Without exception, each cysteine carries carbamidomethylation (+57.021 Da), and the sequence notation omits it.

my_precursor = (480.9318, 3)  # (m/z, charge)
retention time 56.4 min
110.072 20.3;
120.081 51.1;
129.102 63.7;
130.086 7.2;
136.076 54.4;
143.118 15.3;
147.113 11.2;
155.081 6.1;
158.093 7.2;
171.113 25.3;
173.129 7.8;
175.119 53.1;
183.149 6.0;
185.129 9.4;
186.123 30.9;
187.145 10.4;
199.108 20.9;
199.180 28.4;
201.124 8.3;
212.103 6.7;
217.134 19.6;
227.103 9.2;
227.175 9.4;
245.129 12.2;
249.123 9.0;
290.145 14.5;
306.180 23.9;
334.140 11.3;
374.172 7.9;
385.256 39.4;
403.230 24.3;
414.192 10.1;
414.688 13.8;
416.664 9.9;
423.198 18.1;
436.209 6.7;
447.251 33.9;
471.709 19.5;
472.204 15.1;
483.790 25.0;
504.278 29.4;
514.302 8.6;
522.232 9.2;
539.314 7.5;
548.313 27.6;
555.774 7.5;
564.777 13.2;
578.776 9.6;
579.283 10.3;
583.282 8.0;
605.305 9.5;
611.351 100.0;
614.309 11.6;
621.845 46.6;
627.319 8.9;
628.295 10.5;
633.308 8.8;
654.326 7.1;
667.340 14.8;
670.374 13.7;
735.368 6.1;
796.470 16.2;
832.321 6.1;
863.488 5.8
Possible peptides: {"TPFEGLGKPEPLR": "99%"}
Elemental formula: C66H105N17O19; Theoretical neutral mass: 1439.7773 Da; Precursor mass error: -2.6 ppm; Matched intensity: 50%; Protein: Putative mRNA interferase YoeB (EHO51_10450, A0A3G8M7N6); Position in protein: 37-49; Precursor neutral mass: 1439.774 Da
Ion assignments:
110.072 20.3 ?;
120.081 51.1 imm F;
129.102 63.7 ?;
130.086 7.2 ?;
136.076 54.4 ?;
143.118 15.3 ?;
147.113 11.2 ?;
155.081 6.1 ?;
158.093 7.2 y1-NH3;
171.113 25.3 a2;
173.129 7.8 ?;
175.119 53.1 y1;
183.149 6.0 ?;
185.129 9.4 ?;
186.123 30.9 internal GK;
187.145 10.4 ?;
199.108 20.9 b2;
199.180 28.4 ?;
201.124 8.3 ?;
212.103 6.7 ?;
217.134 19.6 internal PF-CO;
227.103 9.2 internal PE;
227.175 9.4 ?;
245.129 12.2 internal PF;
249.123 9.0 ?;
290.145 14.5 ?;
306.180 23.9 y5^2;
334.140 11.3 internal FEG;
374.172 7.9 internal PFE;
385.256 39.4 y3;
403.230 24.3 ?;
414.192 10.1 ?;
414.688 13.8 ?;
416.664 9.9 ?;
423.198 18.1 ?;
436.209 6.7 ?;
447.251 33.9 y12^3;
471.709 19.5 ?;
472.204 15.1 ?;
483.790 25.0 y9^2;
504.278 29.4 ?;
514.302 8.6 y4;
522.232 9.2 ?;
539.314 7.5 ?;
548.313 27.6 y10^2;
555.774 7.5 ?;
564.777 13.2 ?;
578.776 9.6 ?;
579.283 10.3 ?;
583.282 8.0 ?;
605.305 9.5 ?;
611.351 100.0 y5;
614.309 11.6 ?;
621.845 46.6 y11^2;
627.319 8.9 b6-H2O;
628.295 10.5 ?;
633.308 8.8 ?;
654.326 7.1 ?;
667.340 14.8 ?;
670.374 13.7 y12^2;
735.368 6.1 ?;
796.470 16.2 y7;
832.321 6.1 ?;
863.488 5.8 ?

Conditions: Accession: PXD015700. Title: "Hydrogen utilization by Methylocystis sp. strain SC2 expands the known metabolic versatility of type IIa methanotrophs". Species of origin: Methylocystis hydrogenophila. The sample: strain: SC2; material: cells. Proteins were proteolysed with trypsin. Note that the instrument was Q Exactive.